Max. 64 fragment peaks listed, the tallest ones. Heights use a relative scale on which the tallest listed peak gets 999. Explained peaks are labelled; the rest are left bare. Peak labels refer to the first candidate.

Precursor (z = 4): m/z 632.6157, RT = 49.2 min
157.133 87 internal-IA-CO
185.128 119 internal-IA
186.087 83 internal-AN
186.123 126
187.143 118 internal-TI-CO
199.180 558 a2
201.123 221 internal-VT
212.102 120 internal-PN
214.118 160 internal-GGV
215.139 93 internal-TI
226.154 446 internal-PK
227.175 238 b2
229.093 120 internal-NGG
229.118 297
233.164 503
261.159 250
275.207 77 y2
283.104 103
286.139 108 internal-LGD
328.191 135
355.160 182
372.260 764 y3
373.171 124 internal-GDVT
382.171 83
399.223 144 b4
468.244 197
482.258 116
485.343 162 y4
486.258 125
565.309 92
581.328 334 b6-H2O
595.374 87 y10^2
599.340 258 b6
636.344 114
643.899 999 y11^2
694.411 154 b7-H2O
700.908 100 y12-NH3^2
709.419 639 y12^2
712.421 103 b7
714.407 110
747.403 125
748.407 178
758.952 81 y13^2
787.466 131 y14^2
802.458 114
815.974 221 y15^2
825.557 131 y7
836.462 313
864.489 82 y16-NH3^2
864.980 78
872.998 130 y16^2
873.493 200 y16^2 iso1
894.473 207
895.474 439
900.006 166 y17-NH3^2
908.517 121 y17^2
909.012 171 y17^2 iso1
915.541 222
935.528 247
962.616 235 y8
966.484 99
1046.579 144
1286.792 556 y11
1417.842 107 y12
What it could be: {"LLGDVTIANGGVMPNIHNLLLPKK": "99%"}
Modified residues: none; Formula: C114H195N31O31S; Monoisotopic mass: 2526.4356 Da; Error: -0.8 ppm; Intensity explained: 66%; Backbone bonds with an ion: 16 of 23; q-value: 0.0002

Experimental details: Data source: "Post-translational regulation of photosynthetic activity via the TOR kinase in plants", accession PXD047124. Species of origin: Nicotiana benthamiana. The sample: material: leaf; treatment: AZD-8055 (TOR inhibitor); dose: 10 µM. Digestion of the proteins employed trypsin. Peptides were fragmented with HCD and the spectra were recorded on Q Exactive.